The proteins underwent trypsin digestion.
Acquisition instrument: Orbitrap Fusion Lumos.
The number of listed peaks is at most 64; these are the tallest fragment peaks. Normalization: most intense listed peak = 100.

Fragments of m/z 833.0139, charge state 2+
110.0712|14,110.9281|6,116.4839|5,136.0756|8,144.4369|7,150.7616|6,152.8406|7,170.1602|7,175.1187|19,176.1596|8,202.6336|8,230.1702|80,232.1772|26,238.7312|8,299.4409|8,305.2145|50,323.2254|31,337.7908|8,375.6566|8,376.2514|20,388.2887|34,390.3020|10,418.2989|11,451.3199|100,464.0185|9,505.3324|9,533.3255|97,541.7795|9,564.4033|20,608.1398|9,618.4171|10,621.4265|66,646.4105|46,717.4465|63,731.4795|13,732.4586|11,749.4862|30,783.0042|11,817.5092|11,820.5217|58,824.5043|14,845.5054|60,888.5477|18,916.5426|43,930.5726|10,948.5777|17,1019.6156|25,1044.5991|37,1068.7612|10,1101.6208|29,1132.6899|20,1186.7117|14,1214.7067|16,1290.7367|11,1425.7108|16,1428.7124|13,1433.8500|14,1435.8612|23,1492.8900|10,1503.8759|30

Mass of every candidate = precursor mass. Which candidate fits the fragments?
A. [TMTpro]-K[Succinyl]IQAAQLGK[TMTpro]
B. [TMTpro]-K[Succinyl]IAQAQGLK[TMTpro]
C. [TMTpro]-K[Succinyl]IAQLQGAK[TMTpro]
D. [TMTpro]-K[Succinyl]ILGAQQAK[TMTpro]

[TMTpro]-K[Succinyl]IAQAQGLK[TMTpro], listed as B. Matches (b and y ions) = 12 for A, 15 for B, 10 for C and 6 for D.

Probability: 90%
Assignments:
* 451.3199 = y1
* 533.3255 = b1
* 621.4265 = y3
* 717.4465 = b3
* 845.5054 = b4
* 820.5217 = y5
* 305.2145 = whole tag
* 646.4105 = b2
* 916.5426 = b5
* 1044.5991 = b6
* 749.4862 = y4
* 1101.6208 = b7
* 1019.6156 = y7
* 564.4033 = y2
* 888.5477 = a5
* 948.5777 = y6
* 1214.7067 = b8
* 824.5043 = precursor-NH3 2+
* 1186.7117 = a8
* 817.5092 = a4
* 732.4586 = y4-NH3
* 618.4171 = a2
* 505.3324 = a1